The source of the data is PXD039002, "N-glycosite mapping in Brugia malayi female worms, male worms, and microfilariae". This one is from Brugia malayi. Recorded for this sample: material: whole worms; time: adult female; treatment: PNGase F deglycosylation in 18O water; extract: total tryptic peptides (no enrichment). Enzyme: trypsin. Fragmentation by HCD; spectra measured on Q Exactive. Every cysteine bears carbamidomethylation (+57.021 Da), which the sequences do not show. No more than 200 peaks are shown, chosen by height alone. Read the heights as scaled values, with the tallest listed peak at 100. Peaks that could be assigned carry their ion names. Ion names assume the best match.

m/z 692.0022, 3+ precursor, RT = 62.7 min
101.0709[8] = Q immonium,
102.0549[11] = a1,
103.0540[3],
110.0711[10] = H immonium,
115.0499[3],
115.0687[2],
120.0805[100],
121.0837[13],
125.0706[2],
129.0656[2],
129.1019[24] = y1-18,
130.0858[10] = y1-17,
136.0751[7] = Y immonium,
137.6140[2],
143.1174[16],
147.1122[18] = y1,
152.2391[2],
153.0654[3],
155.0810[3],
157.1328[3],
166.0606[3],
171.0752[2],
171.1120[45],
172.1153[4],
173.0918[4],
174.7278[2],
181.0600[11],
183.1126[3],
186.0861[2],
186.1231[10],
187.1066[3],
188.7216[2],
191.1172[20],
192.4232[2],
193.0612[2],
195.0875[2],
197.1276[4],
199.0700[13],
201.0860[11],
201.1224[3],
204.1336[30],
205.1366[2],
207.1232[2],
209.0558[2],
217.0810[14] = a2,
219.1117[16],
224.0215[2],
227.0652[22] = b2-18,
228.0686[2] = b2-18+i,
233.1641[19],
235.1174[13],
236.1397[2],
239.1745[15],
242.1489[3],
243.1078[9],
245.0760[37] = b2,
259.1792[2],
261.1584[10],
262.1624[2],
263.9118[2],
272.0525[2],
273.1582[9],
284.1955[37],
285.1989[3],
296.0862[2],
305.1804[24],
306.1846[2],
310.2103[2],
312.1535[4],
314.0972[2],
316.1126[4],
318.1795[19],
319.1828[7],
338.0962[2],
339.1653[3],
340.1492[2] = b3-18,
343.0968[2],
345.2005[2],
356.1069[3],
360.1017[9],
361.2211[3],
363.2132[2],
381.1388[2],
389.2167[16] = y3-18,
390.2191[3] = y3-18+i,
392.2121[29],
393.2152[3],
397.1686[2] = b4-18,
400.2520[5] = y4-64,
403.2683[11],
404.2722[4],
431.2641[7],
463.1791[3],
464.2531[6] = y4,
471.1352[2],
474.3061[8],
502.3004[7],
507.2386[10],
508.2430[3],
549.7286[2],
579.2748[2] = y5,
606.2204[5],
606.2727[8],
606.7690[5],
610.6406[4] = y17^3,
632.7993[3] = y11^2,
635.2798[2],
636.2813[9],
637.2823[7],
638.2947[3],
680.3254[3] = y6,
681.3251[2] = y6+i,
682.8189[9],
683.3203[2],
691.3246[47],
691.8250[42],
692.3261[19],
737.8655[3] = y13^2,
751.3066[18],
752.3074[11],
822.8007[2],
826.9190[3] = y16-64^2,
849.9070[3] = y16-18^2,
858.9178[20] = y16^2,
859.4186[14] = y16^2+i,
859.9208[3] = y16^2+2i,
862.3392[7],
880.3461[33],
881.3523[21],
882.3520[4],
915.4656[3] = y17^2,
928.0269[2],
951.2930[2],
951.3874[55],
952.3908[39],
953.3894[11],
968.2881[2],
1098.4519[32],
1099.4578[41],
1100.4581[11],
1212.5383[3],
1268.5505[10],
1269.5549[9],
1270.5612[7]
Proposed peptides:
* EDIGGQLPHGVYQTDGM(+15.99)LK (fairly confident, 90%)
PTMs: oxidation on M17 | Calculated monoisotopic mass: 2072.9837 Da | Precursor error: +0.5 ppm | Backbone bonds with an ion: 8 of 18 | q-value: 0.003 | Order not shown by the fragments: E1-D2, G4-Q6, L7-P8, H9-Q13, G16-L18
Apparently also in the isolation window: IGLFAEDEDSTGK, charge 2, m/z 691.33; its peaks: b2 171.1120, y2 204.1336, b3 284.1955, y3 305.1804, y4 392.2121, b4 431.2641, b5 502.3004, y5 507.2386, y6 636.2813, y7 751.3066, y8 880.3461, y9 951.3874, y10 1098.4519, y12 1268.5505